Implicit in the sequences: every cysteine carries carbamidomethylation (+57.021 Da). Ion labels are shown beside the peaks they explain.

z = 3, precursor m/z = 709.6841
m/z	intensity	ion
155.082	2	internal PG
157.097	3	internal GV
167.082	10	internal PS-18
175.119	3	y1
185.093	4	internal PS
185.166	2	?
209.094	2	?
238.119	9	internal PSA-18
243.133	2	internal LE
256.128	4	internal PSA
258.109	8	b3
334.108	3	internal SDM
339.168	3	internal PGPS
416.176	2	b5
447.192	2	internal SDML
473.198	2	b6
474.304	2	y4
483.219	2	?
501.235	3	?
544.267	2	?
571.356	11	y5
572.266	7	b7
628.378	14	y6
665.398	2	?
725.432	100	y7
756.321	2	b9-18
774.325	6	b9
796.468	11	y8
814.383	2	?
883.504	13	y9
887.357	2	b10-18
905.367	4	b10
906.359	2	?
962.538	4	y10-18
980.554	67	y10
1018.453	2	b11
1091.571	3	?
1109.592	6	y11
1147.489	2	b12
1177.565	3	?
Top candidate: AADASGVSDMLEPSAPGPSVLR (confident)
PTMs: none | Elemental formula: C89H147N25O33S | Error: -0.4 ppm | Share of listed intensity explained: 94% | Bonds covered: 15 of 21 | Measured neutral mass: 2126.030 Da | Residues the ladder does not order: A1-D3, A4-S5, S8-D9, S19-L21

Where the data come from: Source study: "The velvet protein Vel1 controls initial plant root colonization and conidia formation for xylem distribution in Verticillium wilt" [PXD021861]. Species of origin: Verticillium dahliae JR2. The study characterises the four velvet proteins of the plant-pathogenic fungus Verticillium dahliae (Vel1, Vel2, Vel3, Vos1) in development, secondary metabolism and tomato infection. For the proteomics part, GFP-tagged velvet proteins were affinity-purified from vegetative mycelium with GFP-Trap beads and compared with free GFP and wild-type controls to find interaction partners. Sample conditions: strain: JR2; material: mycelium; medium: potato dextrose medium; time: 72 h growth; extract: GFP-Trap affinity pull-down. Digestion: trypsin. Instrument of acquisition: Q Exactive HF. Fragments with a clear isotope pattern were recalculated as singly charged ions.